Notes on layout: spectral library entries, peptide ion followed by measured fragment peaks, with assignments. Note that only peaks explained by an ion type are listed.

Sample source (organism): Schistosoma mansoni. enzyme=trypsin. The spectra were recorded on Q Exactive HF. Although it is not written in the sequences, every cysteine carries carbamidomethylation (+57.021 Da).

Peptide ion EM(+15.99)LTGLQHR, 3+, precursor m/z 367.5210
- 84.045 = 29 <imm. E-H2O>
- 86.097 = 100 <imm. L/I>
- 101.071 = 11 <imm. Q>
- 102.055 = 11 <a1>
- 110.071 = 38 <imm. H>
- 112.087 = 6 <imm. R-NH3>
- 158.092 = 4 <y1-NH3>
- 159.076 = 4 <internal TG>
- 171.112 = 2 <internal GL>
- 175.119 = 43 <y1>
- 187.144 = 12 <internal LT-CO>
- 197.128 = 3 <internal LT-H2O>
- 212.108 = 1 <y3-NH3++>
- 213.087 = 4 <b2-CH4SO>
- 215.138 = 6 <internal LT>
- 254.150 = 5 <internal LTG-H2O>
- 259.074 = 22 <b2-H2O>
- 272.160 = 3 <internal LTG>
- 277.086 = 1 <b2>
- 294.167 = 3 <y2-H2O>
- 295.151 = 4 <y2-NH3>
- 305.674 = 8 <y5++>
- 312.177 = 35 <y2>
- 347.193 = 2 <y6-H2O++>
- 412.740 = 2 <y7++>
- 422.226 = 3 <y3-H2O>
- 423.209 = 24 <y3-NH3>
- 440.235 = 47 <y3>
- 530.229 = 1 <b5-H2O>
- 553.319 = 13 <y4>
- 593.315 = 10 <y5-NH3>
- 610.341 = 65 <y5>
- 694.364 = 6 <y6-NH3>
- 711.389 = 58 <y6>
- 824.467 = 1 <y7>
Assignment confidence: 99%